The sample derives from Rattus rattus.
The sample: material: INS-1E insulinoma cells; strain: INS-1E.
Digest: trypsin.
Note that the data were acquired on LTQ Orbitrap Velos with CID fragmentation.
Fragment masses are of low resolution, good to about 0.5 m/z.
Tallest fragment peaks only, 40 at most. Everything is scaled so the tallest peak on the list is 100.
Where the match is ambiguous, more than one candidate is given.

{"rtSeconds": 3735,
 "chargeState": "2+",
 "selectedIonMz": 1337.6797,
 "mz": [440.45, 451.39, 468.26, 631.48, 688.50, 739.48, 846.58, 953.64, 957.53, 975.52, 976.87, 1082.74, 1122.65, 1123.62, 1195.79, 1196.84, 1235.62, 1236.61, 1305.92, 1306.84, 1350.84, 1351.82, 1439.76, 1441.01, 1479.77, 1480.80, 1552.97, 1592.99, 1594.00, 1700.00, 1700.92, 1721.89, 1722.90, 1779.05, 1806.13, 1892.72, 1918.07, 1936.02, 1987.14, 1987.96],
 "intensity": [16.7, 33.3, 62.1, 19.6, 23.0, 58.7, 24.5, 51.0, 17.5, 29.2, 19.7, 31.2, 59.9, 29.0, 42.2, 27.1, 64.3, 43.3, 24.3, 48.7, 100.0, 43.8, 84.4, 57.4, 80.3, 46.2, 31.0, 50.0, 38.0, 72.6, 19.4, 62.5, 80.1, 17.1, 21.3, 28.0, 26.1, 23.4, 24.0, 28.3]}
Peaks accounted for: 451.39 [y1 +K[+304.2054]], 739.48 [y3 +C[+57.0215]Q], 953.64 [y5 +TL], 1082.74 [y6 +E], 1195.79 [y7 +L], 1439.76 [y9 +DE], 1552.97 [y10 +I], 1700.00 [y11 +F], 1987.14 [y14 +GTE], 468.26 [b1 +[+304.2054]-Y], 631.48 [b2 +Y], 688.50 [b3 +G], 846.58 [b5 +GT], 975.52 [b6 +E], 1122.65 [b7 +F], 1235.62 [b8 +I], 1350.84 [b9 +D], 1479.77 [b10 +E], 1592.99 [b11 +L], 1721.89 [b12 +E], 1936.02 [b14 +TL], 957.53 [b6-H2O], 1918.07 [b14-H2O], 440.45 [a1], 1123.62 [b7 M+1], 1196.84 [y7 M+1], 1236.61 [b8 M+1], 1351.82 [b9 M+1], 1480.80 [b10 M+1], 1594.00 [b11 M+1], 1700.92 [y11 M+1], 1722.90 [b12 M+1], 1987.96 [y14 M+1]
Peptide call: [+304.2054]-YYGGTEFIDELETLC[+57.0215]QK[+304.2054] (prob. 0.99)
Modifications: an iTRAQ 8-plex tag on the N-terminus, carbamidomethylation on C15 and an iTRAQ 8-plex tag on K17; Precursor error: -0.3 ppm; Intensity explained: 87%; Bond coverage: 13 of 16; Protein: Serine hydroxymethyltransferase (Shmt1, Q6TXG7); Location: 279-295; Measured neutral mass: 2673.345 Da; Order not fixed by the main ion series: G4-T5, T13-L14, C15-Q16